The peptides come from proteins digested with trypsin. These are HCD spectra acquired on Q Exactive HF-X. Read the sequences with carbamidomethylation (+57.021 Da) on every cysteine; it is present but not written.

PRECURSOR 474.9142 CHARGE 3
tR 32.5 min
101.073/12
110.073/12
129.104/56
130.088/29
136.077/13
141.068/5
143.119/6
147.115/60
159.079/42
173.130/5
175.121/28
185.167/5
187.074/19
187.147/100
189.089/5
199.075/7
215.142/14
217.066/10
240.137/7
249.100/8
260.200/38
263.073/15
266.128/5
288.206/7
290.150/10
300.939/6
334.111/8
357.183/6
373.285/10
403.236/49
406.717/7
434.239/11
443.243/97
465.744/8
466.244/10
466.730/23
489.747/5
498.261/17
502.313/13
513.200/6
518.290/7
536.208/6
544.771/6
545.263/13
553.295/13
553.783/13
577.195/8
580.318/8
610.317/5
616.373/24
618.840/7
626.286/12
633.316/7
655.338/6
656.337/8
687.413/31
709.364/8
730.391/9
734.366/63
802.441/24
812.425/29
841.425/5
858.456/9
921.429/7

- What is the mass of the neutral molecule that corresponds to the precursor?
  Evaluating 3 × (m/z − 1.00728) gives 1421.721 Da.

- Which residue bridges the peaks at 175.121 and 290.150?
  The separation is 115.029, consistent with aspartate (D) at residue mass 115.027.

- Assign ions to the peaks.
  175.12 is y1 +R, 290.15 is y2 +D, 403.24 is y3 +L, 730.39 is y6 +NNV, 858.46 is y7 +Q, 498.26 is y8++ +H, 618.84 is y10++ +LQ, 187.07 is b2 +DA, 921.43 is b8, 357.18 is y6-NH3++, 841.43 is y7-NH3, 489.75 is y8-NH3++, 553.78 is y9-NH3++, 610.32 is y10-NH3++, 159.08 is a2, 101.07 is imm. Q, 110.07 is imm. H

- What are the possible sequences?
  DALQHQNNVLDR
Est. probability: 99%
Probable co-eluting peptide: M(ox)DANEIIK/2 at m/z 475.24, with 147.12 is y1, 260.20 is y2, 263.07 is b2, 334.11 is b3, 373.29 is y3, 616.37 is y5, 687.41 is y6, 802.44 is y7